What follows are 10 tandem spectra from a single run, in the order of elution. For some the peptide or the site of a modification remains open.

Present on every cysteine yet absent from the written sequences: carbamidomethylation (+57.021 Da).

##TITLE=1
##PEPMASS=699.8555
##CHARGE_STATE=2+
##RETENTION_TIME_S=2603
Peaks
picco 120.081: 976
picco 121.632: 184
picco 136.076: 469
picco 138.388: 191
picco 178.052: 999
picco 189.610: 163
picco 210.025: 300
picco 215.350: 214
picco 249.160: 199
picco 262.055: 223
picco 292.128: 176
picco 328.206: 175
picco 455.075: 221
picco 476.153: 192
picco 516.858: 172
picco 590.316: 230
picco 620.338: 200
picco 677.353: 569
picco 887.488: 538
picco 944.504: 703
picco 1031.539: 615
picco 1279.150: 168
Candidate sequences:
1. YGFSGPISTTAAAR | very likely
Calculated monoisotopic mass: 1397.6939 Da | Share of listed intensity explained: 54% | Order not shown by the fragments: Y1-F3, P6-I7, T9-R14
Identified fragments:
- imm(F), 120.08
- imm(Y), 136.08
- internal GFS, 292.13
- y6, 590.32
- y7, 677.35
- y9, 887.49
- y10, 944.50
- y11, 1031.54

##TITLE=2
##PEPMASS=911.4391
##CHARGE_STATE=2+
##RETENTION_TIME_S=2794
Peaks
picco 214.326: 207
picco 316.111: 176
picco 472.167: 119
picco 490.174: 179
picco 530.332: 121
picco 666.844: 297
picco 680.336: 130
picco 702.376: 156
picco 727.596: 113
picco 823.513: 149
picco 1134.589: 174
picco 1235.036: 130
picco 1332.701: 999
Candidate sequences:
1. SSDEAPTSSSETLAQALK | toss-up
Identified fragments:
- internal DEA, 316.11
- b5-H2O, 472.17
- b5, 490.17
- y5, 530.33
- y13^2+, 666.84
- y14^2+, 702.38
- y11, 1134.59
- y13, 1332.70

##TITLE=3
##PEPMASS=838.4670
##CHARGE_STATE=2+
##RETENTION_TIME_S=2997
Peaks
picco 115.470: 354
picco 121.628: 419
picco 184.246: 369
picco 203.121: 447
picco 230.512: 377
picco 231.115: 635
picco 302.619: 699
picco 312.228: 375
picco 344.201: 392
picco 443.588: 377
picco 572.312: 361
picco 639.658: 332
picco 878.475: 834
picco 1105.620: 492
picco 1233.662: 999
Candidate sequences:
1. MVLVGAGGIPHEQLVR | very likely
Calculated monoisotopic mass: 1674.9239 Da | Share of listed intensity explained: 61% | Order not shown by the fragments: M1-V2, G5-A6, G7-I9, P10-R16
Identified fragments:
- a2, 203.12
- b2, 231.12
- internal VLV, 312.23
- b3, 344.20
- b12-H2O^2+, 572.31
- y7, 878.48
- y10, 1105.62
- y12, 1233.66

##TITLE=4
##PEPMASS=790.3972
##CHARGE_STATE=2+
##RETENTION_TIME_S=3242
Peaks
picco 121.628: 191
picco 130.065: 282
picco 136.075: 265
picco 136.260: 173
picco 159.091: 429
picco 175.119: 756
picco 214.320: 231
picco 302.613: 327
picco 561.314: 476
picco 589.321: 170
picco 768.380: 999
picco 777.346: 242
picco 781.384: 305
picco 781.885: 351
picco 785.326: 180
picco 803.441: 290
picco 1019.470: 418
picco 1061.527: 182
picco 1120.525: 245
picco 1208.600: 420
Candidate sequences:
1. TGGRFEELETWVR | near certain
Calculated monoisotopic mass: 1578.7791 Da | Share of listed intensity explained: 59% | Order not shown by the fragments: T1-R4, L8-E9, W11-V12
Identified fragments:
- imm(W), 159.09
- y1, 175.12
- y4, 561.31
- b7, 777.35
- precursor-H2O^2+, 781.38
- precursor-NH3^2+, 781.89
- y6, 803.44
- b9, 1019.47
- y8, 1061.53
- b10, 1120.53
- y9, 1208.60

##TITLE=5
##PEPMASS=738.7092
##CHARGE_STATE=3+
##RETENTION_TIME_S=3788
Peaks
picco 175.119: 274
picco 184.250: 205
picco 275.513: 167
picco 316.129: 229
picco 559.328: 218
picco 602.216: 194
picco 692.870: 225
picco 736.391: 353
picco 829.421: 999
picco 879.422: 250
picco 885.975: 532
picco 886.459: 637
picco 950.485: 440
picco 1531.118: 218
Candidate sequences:
1. ADQEIWSFVLSENNLHRR | very likely
Calculated monoisotopic mass: 2213.0978 Da | Share of listed intensity explained: 57% | Order not shown by the fragments: A1-Q3, F8-R17
Identified fragments:
- y1, 175.12
- y11^2+, 692.87
- y12^2+, 736.39
- y13^2+, 829.42
- y14^2+, 885.98
- y15^2+, 950.49

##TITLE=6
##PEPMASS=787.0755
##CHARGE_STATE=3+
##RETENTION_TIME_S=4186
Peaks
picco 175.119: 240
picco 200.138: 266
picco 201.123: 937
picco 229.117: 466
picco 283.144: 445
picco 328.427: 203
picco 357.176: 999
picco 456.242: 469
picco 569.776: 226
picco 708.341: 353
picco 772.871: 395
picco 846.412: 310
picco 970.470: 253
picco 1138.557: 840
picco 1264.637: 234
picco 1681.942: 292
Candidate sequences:
1. DIQVVLFSATFPAHVHEYASK | very likely
Calculated monoisotopic mass: 2358.2008 Da | Share of listed intensity explained: 71% | Order not shown by the fragments: D1-I2, V5-L6, S8-F11, P12-A13, H14-K21
Identified fragments:
- a2, 201.12
- b2, 229.12
- b3, 357.18
- b4, 456.24
- y10^2+, 569.78
- y14^2+, 772.87
- y15^2+, 846.41
- y8, 970.47
- y10, 1138.56

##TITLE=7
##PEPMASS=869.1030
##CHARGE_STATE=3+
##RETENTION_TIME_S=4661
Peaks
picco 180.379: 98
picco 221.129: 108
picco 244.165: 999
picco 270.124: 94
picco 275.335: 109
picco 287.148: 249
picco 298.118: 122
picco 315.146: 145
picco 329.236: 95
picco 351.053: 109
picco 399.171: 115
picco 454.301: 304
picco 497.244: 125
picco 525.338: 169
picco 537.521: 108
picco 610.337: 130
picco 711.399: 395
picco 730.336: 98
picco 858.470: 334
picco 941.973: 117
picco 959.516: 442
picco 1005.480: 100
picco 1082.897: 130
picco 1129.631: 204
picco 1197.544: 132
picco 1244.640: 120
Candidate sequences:
1. QWTVLNKDNDFDGLTFGEAPIPK | very likely
Calculated monoisotopic mass: 2604.2860 Da | Share of listed intensity explained: 75% | Order not shown by the fragments: Q1-W2, T3-F11, G13-L14, G17-E18, P20-I21, P22-K23
Identified fragments:
- y2, 244.17
- a2, 287.15
- b2-NH3, 298.12
- b2, 315.15
- y4, 454.30
- b4-H2O, 497.24
- y5, 525.34
- b5-H2O, 610.34
- y7, 711.40
- y8, 858.47
- y9, 959.52
- y11, 1129.63
- b10-NH3, 1197.54
- y12, 1244.64

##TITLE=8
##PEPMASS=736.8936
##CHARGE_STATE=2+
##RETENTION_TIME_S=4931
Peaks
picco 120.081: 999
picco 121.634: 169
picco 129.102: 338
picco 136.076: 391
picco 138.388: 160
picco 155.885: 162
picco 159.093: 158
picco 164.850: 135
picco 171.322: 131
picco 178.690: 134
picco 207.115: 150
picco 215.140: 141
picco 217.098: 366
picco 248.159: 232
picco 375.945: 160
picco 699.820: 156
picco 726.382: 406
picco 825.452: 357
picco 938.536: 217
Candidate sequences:
1. FSATQLVAMYLTK | very likely
Calculated monoisotopic mass: 1471.7745 Da | Share of listed intensity explained: 73% | Order not shown by the fragments: F1-Q5, A8-L11, T12-K13
Identified fragments:
- imm(F), 120.08
- y1-H2O, 129.10
- imm(Y), 136.08
- a2, 207.12
- internal LT, 215.14
- b2-H2O, 217.10
- y2, 248.16
- y6, 726.38
- y7, 825.45
- y8, 938.54

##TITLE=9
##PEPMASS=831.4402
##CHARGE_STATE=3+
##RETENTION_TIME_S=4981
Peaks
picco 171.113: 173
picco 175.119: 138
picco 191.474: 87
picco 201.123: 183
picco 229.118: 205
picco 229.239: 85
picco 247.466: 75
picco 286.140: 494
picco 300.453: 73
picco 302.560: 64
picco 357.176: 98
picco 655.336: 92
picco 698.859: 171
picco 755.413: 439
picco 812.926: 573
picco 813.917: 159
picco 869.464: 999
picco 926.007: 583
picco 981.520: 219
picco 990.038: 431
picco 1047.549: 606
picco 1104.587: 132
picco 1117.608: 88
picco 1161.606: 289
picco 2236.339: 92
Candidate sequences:
1. GIDLDQLLDLSSEQLRDVVHAR | very likely
Calculated monoisotopic mass: 2491.3031 Da | Share of listed intensity explained: 83% | Order not shown by the fragments: G1-I2, L10-A21
Identified fragments:
- b2, 171.11
- y1, 175.12
- internal LS, 201.12
- internal ID, 229.12
- b3, 286.14
- internal LDQ, 357.18
- y13^2+, 755.41
- y14^2+, 812.93
- y15^2+, 869.46
- y16^2+, 926.01
- y17-NH3^2+, 981.52
- y17^2+, 990.04
- y18^2+, 1047.55
- y20^2+, 1161.61

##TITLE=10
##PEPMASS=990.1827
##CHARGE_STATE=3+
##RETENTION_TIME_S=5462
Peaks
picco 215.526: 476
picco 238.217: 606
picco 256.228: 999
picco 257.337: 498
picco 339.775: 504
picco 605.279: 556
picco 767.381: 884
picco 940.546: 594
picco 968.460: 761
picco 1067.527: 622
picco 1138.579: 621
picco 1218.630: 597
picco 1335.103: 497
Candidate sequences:
1. IPAFEGANGFTLSEVIAIAVYVTSQNEK | toss-up
Identified fragments:
- y5, 605.28
- y8, 968.46
- y9, 1067.53
- y10, 1138.58
- b12, 1218.63

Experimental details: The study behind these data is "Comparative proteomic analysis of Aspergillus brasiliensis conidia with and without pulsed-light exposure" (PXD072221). In terms of species, the sample is from Aspergillus brasiliensis CBS 101740. Sample details: strain: CBS 101740; material: conidia; treatment: untreated control; dose: 0 J/cm2. Digestion: trypsin. The peptides were measured on Q Exactive HF.